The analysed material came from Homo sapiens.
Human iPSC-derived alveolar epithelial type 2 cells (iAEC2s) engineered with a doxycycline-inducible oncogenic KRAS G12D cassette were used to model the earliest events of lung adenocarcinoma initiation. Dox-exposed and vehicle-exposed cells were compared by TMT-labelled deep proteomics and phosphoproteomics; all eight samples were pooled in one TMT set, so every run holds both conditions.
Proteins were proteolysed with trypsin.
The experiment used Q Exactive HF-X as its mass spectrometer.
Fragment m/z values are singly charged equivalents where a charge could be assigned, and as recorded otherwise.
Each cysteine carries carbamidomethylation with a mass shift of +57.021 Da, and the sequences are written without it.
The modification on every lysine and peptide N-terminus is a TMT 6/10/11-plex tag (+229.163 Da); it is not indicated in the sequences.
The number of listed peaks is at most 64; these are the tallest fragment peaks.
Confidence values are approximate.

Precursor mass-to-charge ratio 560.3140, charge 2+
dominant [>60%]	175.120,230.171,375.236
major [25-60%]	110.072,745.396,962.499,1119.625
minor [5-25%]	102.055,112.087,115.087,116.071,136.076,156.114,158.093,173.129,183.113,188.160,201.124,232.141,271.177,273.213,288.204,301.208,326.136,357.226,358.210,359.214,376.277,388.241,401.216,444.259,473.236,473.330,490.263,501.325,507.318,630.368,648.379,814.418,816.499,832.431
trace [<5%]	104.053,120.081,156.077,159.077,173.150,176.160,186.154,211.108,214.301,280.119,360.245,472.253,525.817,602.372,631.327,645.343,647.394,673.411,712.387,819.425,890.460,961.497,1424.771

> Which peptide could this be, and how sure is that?
1. ASLEN[+0.9840]SLR [almost certain, 99%]

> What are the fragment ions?
102.055 E immonium; 112.087 R-NH3 immonium; 158.093 y1-NH3; 173.129 int(SL-CO); 175.120 y1; 183.113 int(SL-H2O); 201.124 int(SL); 230.171 cleaved tag; 271.177 y2-NH3; 273.213 a1; 288.204 y2; 301.208 b1; 357.226 y3-H2O; 358.210 y3-NH3; 360.245 a2; 375.236 y3; 388.241 b2; 472.253 y4-H2O; 473.236 y4-NH3; 473.330 a3; 490.263 y4; 501.325 b3; 602.372 a4; 630.368 b4; 745.396 b5; 814.418 b6-H2O; 819.425 y7; 832.431 b6; 1119.625 precursor

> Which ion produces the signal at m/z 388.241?
Ion b2 is the peak at m/z 388.241: the first 2 residues (AS), charge 1+.

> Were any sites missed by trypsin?
No, none.

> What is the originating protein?
Keratin, type I cytoskeletal 18 (KRT18, P05783), residues 318 to 325.

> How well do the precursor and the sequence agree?
Against the calculated m/z of 560.3140, the error is 0.0 ppm.